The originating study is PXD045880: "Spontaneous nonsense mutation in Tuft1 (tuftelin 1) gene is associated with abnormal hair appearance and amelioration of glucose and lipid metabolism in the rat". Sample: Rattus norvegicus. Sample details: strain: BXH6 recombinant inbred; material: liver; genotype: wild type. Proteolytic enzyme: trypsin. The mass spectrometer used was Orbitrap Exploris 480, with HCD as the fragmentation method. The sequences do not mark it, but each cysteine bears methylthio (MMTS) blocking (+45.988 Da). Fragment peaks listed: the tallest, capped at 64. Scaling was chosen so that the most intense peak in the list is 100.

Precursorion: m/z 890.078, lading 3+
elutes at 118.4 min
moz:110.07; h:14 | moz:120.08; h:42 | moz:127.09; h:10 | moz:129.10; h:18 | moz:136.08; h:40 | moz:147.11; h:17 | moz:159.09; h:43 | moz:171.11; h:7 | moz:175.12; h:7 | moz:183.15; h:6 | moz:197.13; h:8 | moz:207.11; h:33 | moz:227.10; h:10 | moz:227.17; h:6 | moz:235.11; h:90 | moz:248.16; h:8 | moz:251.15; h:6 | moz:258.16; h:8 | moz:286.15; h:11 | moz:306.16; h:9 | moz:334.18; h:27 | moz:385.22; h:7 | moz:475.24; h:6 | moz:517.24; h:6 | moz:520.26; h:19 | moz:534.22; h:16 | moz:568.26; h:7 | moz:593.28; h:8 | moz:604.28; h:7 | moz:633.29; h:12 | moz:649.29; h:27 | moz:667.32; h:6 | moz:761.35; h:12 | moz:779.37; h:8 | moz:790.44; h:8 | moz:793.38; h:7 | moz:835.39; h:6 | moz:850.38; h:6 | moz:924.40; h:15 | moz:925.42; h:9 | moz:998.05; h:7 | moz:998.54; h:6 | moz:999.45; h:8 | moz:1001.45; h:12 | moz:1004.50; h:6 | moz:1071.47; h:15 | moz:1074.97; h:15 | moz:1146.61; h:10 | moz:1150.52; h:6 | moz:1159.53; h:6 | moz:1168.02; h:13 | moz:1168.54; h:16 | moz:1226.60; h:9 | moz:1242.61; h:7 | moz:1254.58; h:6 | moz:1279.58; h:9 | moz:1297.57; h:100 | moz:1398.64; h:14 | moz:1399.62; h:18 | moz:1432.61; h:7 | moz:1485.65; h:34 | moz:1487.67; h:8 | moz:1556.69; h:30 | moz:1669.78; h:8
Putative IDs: {"YAVWFGGSMLASTPEFYQVCHTK": "99%"}
PTMs: only the fixed ones
Formula: C123H174N28O33S3
Theoretical neutral mass: 2667.1960 Da
Intensity explained: 77%
Cleavages seen: 17 of 22
Precursor neutral mass: 2667.212 Da
What each peak is: 147.11 (y1); 248.16 (y2); 385.22 (y3); 534.22 (y4); 633.29 (y5); 761.35 (y6); 924.40 (y7); 1071.47 (y8); 1297.57 (y10); 649.29 (y10++); 1398.64 (y11); 1485.65 (y12); 1556.69 (y13); 1669.78 (y14); 835.39 (y14++); 1001.45 (y18++); 1074.97 (y19++); 1168.02 (y20++); 235.11 (b2); 334.18 (b3); 520.26 (b4); 667.32 (b5); 999.45 (b9); 129.10 (y1-H2O); 1279.58 (y10-H2O); 1159.53 (y20-NH3++); 850.38 (b8-H2O); 207.11 (a2); 171.11 (internal AV); 227.10 (internal PE); 258.16 (internal VW-CO); 286.15 (internal VW); 110.07 (immonium H); 120.08 (immonium F); 136.08 (immonium Y); 159.09 (immonium W)